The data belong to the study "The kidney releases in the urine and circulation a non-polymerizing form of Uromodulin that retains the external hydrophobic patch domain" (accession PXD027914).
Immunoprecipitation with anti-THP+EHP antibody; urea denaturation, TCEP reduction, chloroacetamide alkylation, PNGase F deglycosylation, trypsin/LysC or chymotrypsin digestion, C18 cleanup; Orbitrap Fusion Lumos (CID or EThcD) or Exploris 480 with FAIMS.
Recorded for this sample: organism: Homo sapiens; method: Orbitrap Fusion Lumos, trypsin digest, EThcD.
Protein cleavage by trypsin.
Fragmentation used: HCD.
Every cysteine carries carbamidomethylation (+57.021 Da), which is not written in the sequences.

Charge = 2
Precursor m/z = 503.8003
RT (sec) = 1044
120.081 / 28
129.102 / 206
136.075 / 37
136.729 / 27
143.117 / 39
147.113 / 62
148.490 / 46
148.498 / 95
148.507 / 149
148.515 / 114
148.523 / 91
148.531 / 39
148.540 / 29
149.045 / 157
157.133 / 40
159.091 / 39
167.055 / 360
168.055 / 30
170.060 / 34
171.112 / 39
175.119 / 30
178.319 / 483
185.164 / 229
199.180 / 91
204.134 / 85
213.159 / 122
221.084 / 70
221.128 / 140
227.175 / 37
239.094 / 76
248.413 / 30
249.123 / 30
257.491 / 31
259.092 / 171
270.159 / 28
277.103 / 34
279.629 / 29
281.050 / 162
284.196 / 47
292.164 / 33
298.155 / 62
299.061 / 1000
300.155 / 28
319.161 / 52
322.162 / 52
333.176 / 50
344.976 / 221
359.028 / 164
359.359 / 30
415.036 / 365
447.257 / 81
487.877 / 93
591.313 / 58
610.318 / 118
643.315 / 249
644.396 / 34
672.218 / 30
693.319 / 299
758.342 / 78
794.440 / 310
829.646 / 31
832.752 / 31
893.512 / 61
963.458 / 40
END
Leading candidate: IVAIYKDGK [50%]; or IVALYKDGK [50%]
Precursor neutral mass: 1005.586 Da
Matched peaks, taking the likeliest candidate:
y(1): 147.113
y(2): 204.134
y(3): 319.161
y(4): 447.257
y(5): 610.318
y(7): 794.440
y(8): 893.512
b(2): 213.159
b(3): 284.196
y(1)-H2O: 129.102
a(2): 185.164
Y immonium: 136.075